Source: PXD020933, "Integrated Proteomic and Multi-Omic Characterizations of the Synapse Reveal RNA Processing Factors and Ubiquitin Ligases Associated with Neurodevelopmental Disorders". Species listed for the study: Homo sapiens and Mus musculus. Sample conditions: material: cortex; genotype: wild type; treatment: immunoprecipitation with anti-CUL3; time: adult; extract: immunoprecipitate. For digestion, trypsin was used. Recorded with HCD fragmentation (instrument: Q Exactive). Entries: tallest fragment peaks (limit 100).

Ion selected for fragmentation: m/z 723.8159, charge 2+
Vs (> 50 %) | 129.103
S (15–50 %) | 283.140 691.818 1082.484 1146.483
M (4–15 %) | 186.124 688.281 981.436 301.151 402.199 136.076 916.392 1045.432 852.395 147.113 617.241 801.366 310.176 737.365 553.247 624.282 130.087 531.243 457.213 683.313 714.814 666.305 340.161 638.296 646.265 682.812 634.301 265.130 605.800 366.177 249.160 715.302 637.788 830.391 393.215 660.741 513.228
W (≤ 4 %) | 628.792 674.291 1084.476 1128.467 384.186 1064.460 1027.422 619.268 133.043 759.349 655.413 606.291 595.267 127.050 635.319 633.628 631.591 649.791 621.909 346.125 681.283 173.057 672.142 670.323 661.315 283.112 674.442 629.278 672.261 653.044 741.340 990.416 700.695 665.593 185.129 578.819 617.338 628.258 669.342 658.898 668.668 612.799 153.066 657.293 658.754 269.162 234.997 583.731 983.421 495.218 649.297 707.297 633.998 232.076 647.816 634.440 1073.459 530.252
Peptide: N[Deamidated]GKTEDLAC[Carbamidomethyl]M[Oxidation]YK, probability 99%
Elemental formula: C59H95N15O23S2 | Cleavages seen: 11 of 11 | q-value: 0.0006 | Stretches of unproven order: none
Annotation: 147.11 [y1], 310.18 [y2], 457.21 [y3], 617.24 [y4], 688.28 [y5], 801.37 [y6], 916.39 [y7], 1045.43 [y8], 1146.48 [y9], 637.79 [y10^2], 666.31 [y11^2], 173.06 [b2], 301.15 [b3], 402.20 [b4], 531.24 [b5], 646.27 [b6], 759.35 [b7], 830.39 [b8], 990.42 [b9], 129.10 [y1-H2O], 130.09 [y1-NH3], 393.22 [y3-CH4SO], 553.25 [y4-CH4SO], 624.28 [y5-CH4SO], 737.37 [y6-CH4SO], 852.40 [y7-CH4SO], 981.44 [y8-CH4SO], 1027.42 [y8-H2O], 1082.48 [y9-CH4SO], 1128.47 [y9-H2O], 628.79 [y10-H2O^2], 629.28 [y10-NH3^2], 634.30 [y11-CH4SO^2], 657.29 [y11-H2O^2], 283.14 [b3-H2O], 384.19 [b4-H2O], 513.23 [b5-H2O], 628.26 [b6-H2O], 741.34 [b7-H2O], 1073.46 [b10-CH4SO], 691.82 [p-CH4SO^2], 714.81 [p-H2O^2], 715.30 [p-NH3^2], 185.13 [int LA], 186.12 [int GK], 232.08 [int AC[Carbamidomethyl]], 346.13 [int TED], 133.04 [Imm-C(cam)], 136.08 [Imm-Y]